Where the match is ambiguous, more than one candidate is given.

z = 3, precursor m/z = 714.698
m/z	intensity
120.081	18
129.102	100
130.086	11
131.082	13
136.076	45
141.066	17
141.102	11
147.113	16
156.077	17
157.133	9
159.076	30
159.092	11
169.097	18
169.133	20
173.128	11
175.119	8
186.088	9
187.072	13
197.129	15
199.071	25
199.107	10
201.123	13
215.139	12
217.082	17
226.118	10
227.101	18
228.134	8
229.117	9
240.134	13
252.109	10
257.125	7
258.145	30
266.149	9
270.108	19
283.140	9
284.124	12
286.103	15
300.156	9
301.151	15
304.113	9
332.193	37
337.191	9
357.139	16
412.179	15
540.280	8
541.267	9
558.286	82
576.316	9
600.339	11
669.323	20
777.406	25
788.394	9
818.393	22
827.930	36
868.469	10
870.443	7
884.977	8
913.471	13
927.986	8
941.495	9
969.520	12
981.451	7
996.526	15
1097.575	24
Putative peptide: ASESLTGAGDRIAGAVQPEGQK
Confidence: highly likely, 90%
Chemical formula: C88H148N28O34 | Theoretical neutral mass: 2141.0713 Da | Explained intensity: 51% | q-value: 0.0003 | From protein: Chaperone/heat shock protein-like protein Hsp12 (AA0117_g7995, A0A177DZ48) | Location: 29-50 | Order not fixed by the main ion series: A1-S2, S4-L5, G7-A13, G14-Q17, P18-E19, G20-Q21
Marked peaks: 129.102: y1-H2O; 130.086: y1-NH3; 131.082: a2; 141.066: b2-H2O; 147.113: y1; 159.076: b2; 186.088: int. GAG; 228.134: int. GAV; 258.145: y2-NH3; 270.108: b3-H2O; 284.124: int. PEG; 286.103: int. SES-H2O; 304.113: int. SES; 332.193: y3; 357.139: b4-H2O; 412.179: int. QPEG; 540.280: y5-H2O; 541.267: y5-NH3; 558.286: y5; 669.323: y6-NH3; 777.406: y16^2+; 827.930: y17^2+; 913.471: y9; 927.986: y19^2+

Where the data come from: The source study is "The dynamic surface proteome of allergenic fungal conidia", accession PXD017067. Sample details: organism: Alternaria alternata; material: resting conidia. The sample was digested using trypsin. Measurements were performed with Q Exactive as the instrument.